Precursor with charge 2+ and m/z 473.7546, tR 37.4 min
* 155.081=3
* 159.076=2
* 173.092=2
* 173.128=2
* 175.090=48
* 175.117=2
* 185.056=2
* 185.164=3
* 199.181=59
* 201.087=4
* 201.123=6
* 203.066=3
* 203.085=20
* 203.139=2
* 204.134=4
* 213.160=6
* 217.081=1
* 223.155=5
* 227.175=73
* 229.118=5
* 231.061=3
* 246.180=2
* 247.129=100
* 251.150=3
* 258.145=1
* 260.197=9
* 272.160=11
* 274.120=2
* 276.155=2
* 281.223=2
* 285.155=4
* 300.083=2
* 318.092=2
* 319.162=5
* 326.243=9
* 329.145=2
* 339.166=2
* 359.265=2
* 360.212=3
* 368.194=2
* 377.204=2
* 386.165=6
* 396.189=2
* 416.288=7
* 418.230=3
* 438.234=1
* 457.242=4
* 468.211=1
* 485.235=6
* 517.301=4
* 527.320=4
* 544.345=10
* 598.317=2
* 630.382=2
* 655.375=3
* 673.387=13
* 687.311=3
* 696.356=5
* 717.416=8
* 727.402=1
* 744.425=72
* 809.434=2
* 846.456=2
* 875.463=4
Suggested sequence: AMAEQGVLK 99%
Modifications: none | Chemical formula: C40H71N11O13S | Calculated monoisotopic mass: 945.4954 Da | Error: -0.7 ppm | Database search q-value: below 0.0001 | Source protein: Adenosylhomocysteinase (ahcY, O67240) | Location: 160-168 | Taxon: Aquifex aeolicus | Observed mass: 945.495 Da
Ions assigned: {"260.197": "y2", "359.265": "y3", "416.288": "y4", "544.345": "y5", "673.387": "y6", "744.425": "y7", "875.463": "y8", "438.234": "y8++", "203.085": "b2", "274.120": "b3", "687.311": "b7", "527.320": "y5-NH3", "655.375": "y6-H2O", "727.402": "y7-NH3", "175.090": "a2", "285.155": "int. QGV", "329.145": "int. AEQ", "386.165": "int. AEQG"}

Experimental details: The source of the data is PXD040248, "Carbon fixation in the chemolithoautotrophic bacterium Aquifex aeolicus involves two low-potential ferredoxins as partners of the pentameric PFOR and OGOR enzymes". Source species: Aquifex aeolicus. The sample: strain: VF5; material: cells; medium: SME mineral medium with thiosulfate under H2/CO2; time: late exponential phase; extract: total protein extract (5% SDS), S-Trap digestion. Enzymatic digestion was performed using trypsin. The fragmentation method was HCD, and the measurements were made on Q Exactive.